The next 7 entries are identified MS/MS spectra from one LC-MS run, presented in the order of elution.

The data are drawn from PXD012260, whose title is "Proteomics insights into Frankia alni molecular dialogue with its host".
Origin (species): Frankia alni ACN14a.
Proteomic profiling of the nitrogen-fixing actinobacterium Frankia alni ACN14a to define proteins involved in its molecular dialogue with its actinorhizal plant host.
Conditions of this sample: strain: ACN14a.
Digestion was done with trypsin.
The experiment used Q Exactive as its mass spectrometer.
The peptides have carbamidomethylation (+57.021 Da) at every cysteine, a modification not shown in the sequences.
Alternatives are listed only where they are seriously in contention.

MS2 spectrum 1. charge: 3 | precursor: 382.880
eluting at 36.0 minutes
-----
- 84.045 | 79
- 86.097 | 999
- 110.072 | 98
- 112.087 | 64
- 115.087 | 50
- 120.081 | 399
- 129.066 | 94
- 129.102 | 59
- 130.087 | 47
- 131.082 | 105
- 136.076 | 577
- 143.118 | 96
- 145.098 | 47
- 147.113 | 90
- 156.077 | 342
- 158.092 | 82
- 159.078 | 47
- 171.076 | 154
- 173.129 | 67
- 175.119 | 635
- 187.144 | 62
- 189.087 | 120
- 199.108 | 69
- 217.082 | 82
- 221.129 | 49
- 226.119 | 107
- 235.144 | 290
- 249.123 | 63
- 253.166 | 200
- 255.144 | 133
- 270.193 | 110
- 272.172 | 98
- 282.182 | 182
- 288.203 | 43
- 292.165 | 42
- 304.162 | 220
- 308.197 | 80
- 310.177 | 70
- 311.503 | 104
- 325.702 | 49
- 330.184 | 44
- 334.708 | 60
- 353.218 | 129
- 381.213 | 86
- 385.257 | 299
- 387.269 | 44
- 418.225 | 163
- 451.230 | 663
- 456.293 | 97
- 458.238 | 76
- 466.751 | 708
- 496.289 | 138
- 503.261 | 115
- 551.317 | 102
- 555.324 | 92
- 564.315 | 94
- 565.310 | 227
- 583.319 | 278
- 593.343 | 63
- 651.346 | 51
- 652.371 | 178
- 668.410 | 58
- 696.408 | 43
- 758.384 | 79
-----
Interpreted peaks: Imm-E-H2O 84.045, Imm-L/I 86.097, Imm-R-NH3 112.087, Imm-F 120.081, y1-NH3 158.092, y1 175.119, ES-CO internal 189.087, ES internal 217.082, y3++ 226.119, b2-NH3 253.166, b2 270.193, b5++ 292.165, y2 304.162, y3 451.230, b4 496.289, a5 555.324, y4 564.315, b5-H2O 565.310, b5 583.319, y5 651.346, a6 668.410, b6 696.408
Rank 1: LRPESLFER
Reliability: firm, 99%
Not ruled out: none close
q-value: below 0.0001; Organism: Frankia alni; Residues whose order the peaks leave open: L1-R2, P3-E4

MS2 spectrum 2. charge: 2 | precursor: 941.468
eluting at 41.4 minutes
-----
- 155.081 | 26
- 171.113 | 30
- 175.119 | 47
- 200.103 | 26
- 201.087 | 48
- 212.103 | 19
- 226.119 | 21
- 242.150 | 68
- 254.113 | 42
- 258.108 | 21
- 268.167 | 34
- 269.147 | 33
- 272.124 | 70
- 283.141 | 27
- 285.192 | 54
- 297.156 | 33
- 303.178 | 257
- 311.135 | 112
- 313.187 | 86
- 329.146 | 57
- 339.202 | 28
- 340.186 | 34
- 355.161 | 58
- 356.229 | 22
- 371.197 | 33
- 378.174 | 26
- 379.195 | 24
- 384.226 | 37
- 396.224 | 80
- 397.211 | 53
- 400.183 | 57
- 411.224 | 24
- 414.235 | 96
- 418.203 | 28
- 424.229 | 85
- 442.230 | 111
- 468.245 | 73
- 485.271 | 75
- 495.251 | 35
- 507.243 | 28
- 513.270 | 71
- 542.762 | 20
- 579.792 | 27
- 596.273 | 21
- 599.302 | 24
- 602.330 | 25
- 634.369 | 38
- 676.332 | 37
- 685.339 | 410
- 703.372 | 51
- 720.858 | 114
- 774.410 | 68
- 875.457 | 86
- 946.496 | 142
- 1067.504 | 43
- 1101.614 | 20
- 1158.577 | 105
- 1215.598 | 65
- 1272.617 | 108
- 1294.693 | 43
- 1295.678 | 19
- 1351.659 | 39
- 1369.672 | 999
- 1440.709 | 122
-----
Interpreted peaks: PG internal 155.081, GL internal 171.113, y1 175.119, AAG internal 200.103, b2 201.087, PGG internal 212.103, APG internal 226.119, AGL internal 242.150, b3-H2O 254.113, b3 272.124, APGG internal 283.141, y3 303.178, b4-H2O 311.135, AAGL internal 313.187, b4 329.146, GLAP internal 339.202, a5 414.235, y4 418.203, b5 442.230, a6 485.271, b6 513.270, y12++ 579.792, y13-H2O++ 599.302, y6 602.330, y15-H2O++ 676.332, y15++ 685.339, y7 703.372, y16++ 720.858, y8 774.410, y9 875.457, y10 946.496, y12 1158.577, y13 1215.598, y14 1272.617, b16 1351.659, y15 1369.672, y16 1440.709
Rank 1: EAAGLAPGGPDATATALDGAR
Reliability: firm, 99%
Not ruled out: none close
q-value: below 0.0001; Organism: Frankia alni; Residues whose order the peaks leave open: E1-A2, P10-D11, G19-A20

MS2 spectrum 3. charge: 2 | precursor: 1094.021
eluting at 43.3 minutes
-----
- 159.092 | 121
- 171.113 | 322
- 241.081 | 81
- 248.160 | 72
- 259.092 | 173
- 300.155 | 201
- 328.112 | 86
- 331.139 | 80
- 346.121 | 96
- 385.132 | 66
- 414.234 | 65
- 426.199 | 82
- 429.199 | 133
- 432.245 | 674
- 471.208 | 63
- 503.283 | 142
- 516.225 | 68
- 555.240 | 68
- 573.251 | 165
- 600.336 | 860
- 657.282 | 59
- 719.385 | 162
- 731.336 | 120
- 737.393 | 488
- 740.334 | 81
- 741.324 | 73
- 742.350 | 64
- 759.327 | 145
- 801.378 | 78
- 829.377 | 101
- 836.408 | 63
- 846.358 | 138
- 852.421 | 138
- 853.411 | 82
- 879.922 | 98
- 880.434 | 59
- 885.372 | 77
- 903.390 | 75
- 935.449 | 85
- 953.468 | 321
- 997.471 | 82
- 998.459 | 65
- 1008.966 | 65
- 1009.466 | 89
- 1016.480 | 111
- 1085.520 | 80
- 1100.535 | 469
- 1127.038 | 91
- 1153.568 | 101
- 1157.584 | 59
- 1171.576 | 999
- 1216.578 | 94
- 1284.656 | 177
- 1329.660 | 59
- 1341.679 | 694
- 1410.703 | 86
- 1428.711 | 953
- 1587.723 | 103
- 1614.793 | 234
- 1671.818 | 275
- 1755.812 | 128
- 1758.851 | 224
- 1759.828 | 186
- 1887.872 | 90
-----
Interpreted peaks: Imm-W 159.092, b2 171.113, EE-H2O internal 241.081, y2 248.160, EE internal 259.092, b3 300.155, SGW internal 331.139, y4-H2O 414.234, b4 429.199, y4 432.245, y5 503.283, b5 516.225, b6-H2O 555.240, b6 573.251, y6 600.336, y7-H2O 719.385, a7 731.336, y7 737.393, b7-H2O 741.324, b7 759.327, y16++ 836.408, b8 846.358, y8 852.421, y17++ 879.922, b9-H2O 885.372, b9 903.390, y9-H2O 935.449, y9 953.468, b10-H2O 998.459, y19++ 1008.966, y19++ isotope 1009.466, b10 1016.480, precursor-NH3++ 1085.520, y10 1100.535, y11-H2O 1153.568, y11 1171.576, b12-H2O 1216.578, y12 1284.656, y13 1341.679, y14-H2O 1410.703, y14 1428.711, b15 1587.723, y15 1614.793, y16 1671.818, b17 1755.812, y17 1758.851, y18 1887.872
Rank 1: AVEESGWSGIAFTDHPAPSTK
Reliability: firm, 99%
Not ruled out: none close
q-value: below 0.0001; Organism: Frankia alni; Residues whose order the peaks leave open: A1-V2, P18-S19, T20-K21

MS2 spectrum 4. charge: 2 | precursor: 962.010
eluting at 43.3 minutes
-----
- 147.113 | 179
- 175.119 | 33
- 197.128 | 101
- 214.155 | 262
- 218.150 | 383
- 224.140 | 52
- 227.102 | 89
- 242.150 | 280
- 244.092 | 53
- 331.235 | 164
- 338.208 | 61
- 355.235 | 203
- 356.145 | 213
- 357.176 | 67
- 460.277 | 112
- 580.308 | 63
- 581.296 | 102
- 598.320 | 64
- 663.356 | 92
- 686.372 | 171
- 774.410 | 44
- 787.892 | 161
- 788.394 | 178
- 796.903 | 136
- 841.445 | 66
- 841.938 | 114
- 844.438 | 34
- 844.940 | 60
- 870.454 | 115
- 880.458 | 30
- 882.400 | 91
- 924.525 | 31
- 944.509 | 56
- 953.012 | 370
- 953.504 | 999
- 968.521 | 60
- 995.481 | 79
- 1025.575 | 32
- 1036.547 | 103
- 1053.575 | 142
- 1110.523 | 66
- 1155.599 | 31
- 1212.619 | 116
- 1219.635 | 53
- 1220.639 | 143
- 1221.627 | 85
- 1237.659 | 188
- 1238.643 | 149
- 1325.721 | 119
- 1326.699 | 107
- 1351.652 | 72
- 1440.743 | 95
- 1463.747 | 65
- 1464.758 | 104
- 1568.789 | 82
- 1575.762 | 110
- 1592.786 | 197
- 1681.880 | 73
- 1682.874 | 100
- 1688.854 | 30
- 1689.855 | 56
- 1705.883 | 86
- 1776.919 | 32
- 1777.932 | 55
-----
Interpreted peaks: y1 147.113, a2 214.155, y2 218.150, b2-H2O 224.140, EP internal 227.102, b2 242.150, QD internal 244.092, y3 331.235, b3-NH3 338.208, b3 355.235, PEE internal 356.145, LQD internal 357.176, y4 460.277, b5-H2O 580.308, b5-NH3 581.296, b5 598.320, y12++ 663.356, y6 686.372, b14-H2O++ 787.892, b14-NH3++ 788.394, b14++ 796.903, y15++ 841.445, b15-H2O++ 844.438, b15-NH3++ 844.940, y8 870.454, b16-NH3++ 880.458, b8 924.525, precursor-H2O++ 953.012, precursor-NH3++ 953.504, a9 1025.575, b9-NH3 1036.547, b9 1053.575, y10 1155.599, y11 1212.619, b11-H2O 1219.635, b11-NH3 1220.639, b11 1237.659, y12 1325.721, y13 1440.743, b13 1463.747, b13 isotope 1464.758, y14 1568.789, b14-NH3 1575.762, b14 1592.786, y15 1681.880, y15 isotope 1682.874, b15-NH3 1688.854, b15-NH3 isotope 1689.855, b15 1705.883, b16 1776.919, y16-NH3 1777.932
Rank 1: QLLQDLGREPSPEEIAK
Reliability: firm, 99%
Not ruled out: none close
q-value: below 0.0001; Organism: Frankia alni; Residues whose order the peaks leave open: Q1-L2, P10-S11, P12-E13

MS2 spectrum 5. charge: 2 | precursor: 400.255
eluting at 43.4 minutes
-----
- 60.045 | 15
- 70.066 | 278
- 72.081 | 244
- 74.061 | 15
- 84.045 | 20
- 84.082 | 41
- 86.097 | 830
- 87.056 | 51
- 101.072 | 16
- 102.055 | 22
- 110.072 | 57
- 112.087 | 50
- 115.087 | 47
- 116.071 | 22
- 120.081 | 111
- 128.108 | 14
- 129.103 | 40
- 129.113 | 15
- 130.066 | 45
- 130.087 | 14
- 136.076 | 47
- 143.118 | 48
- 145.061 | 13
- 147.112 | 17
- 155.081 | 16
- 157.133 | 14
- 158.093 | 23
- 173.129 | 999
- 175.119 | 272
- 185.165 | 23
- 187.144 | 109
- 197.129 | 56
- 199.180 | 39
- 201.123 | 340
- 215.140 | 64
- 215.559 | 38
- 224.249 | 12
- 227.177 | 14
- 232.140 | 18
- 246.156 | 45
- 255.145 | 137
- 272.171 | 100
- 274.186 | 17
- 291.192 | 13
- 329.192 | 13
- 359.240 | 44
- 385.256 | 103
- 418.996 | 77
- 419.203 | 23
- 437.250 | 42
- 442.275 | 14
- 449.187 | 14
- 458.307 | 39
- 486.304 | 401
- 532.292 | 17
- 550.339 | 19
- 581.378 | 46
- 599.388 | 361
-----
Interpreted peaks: a1 60.045, Imm-P 70.066, Imm-T 74.061, Imm-L/I 86.097, Imm-R-NH3 112.087, Imm-R 129.113, y1-NH3 158.093, a2 173.129, y1 175.119, LT-CO internal 187.144, LT-H2O internal 197.129, LL-CO internal 199.180, b2 201.123, LT internal 215.140, LL internal 227.177, y2-NH3 255.145, y2 272.171, y5-H2O++ 291.192, y3 385.256, y4 486.304, y5-H2O 581.378, y5 599.388
Rank 1: SLLTLPR
Reliability: firm, 99%
Not ruled out: none close
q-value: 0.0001; Organism: Frankia alni; Residues whose order the peaks leave open: S1-L2

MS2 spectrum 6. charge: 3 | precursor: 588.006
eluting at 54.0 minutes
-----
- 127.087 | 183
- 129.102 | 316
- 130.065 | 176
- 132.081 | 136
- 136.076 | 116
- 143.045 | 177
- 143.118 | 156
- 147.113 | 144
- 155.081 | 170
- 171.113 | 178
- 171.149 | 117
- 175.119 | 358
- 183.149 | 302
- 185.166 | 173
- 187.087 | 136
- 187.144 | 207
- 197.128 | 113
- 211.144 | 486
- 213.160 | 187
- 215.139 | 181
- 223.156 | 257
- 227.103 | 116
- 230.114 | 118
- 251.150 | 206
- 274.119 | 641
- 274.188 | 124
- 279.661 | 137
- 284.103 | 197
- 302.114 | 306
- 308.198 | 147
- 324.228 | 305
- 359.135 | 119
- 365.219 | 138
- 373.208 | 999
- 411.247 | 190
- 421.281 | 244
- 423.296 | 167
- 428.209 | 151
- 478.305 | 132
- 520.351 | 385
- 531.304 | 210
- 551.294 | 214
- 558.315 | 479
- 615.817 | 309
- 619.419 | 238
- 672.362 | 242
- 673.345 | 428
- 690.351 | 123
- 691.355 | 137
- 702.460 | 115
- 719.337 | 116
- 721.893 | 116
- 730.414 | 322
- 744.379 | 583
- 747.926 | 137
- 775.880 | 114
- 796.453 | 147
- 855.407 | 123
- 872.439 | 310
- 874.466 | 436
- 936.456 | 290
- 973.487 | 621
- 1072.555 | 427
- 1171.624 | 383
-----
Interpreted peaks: a2 143.118, b2 171.113, y1 175.119, y2 274.188, y4++ 279.661, PPL internal 308.198, PLI internal 324.228, b4 365.219, y3 411.247, PPLI internal 421.281, PLIV internal 423.296, y7-NH3++ 428.209, b5 478.305, PPLIV internal 520.351, y14+++ 531.304, y4 558.315, PPLIVV internal 619.419, y5 673.345, y6 744.379, y13++ 747.926, y14++ 796.453, y7-NH3 855.407, y7 872.439, y8 973.487, y9 1072.555, y10 1171.624
Rank 1: LGPPLIVVTQADFHVR
Reliability: firm, 99%
Not ruled out: none close
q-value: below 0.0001; Organism: Frankia alni; Residues whose order the peaks leave open: L1-G2

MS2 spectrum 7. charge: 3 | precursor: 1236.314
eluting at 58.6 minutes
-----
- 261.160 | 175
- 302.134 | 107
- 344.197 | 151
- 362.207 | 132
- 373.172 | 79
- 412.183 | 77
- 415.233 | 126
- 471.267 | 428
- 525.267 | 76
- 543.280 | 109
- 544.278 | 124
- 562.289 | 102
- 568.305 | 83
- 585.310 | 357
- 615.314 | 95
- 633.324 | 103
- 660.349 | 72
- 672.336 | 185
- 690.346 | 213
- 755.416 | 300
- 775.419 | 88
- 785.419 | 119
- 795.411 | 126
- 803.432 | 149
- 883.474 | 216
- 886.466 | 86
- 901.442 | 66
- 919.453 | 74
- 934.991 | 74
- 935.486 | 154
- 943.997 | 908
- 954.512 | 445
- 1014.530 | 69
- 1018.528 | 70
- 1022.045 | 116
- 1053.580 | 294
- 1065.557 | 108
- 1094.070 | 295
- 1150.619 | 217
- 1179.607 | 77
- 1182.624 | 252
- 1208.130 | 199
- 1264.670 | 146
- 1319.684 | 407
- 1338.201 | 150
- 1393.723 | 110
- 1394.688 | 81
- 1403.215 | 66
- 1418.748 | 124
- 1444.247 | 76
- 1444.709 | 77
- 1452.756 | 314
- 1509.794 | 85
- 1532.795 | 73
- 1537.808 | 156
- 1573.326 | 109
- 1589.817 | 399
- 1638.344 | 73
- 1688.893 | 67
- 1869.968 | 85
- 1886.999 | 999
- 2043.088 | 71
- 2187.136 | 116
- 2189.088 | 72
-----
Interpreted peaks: b2 261.160, TAE internal 302.134, b3-H2O 344.197, b3 362.207, TAEA internal 373.172, b4-H2O 415.233, y4 471.267, b5-H2O 544.278, b5 562.289, y5 585.310, b6-H2O 615.314, b6 633.324, y12++ 660.349, b7-H2O 672.336, b7 690.346, y7 755.416, b8-H2O 785.419, y15++ 795.411, b8 803.432, y8 883.474, b9-H2O 886.466, y18-H2O++ 934.991, y18-NH3++ 935.486, y18++ 943.997, y9 954.512, b10-H2O 1014.530, y20++ 1022.045, y10 1053.580, y21++ 1065.557, y22++ 1094.070, y23++ 1150.619, b11 1179.607, y11 1182.624, y24++ 1208.130, y25++ 1264.670, y12 1319.684, y26++ 1338.201, y27-NH3++ 1393.723, y13 1418.748, y28-NH3++ 1444.247, y28++ 1452.756, y14 1532.795, y30++ 1537.808, y31++ 1573.326, y15 1589.817, y16 1688.893, y18-NH3 1869.968, y18 1886.999, y20 2043.088, y22 2187.136
Rank 1: FLTAEAGITQFLDLGSGVPTVGNVHEVAQGINPQAR
Reliability: firm, 99%
Not ruled out: none close
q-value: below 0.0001; Organism: Frankia alni; Residues whose order the peaks leave open: F1-L2, A4-E5, T9-Q10, G17-V18, P19-T20, G30-I31, P33-R36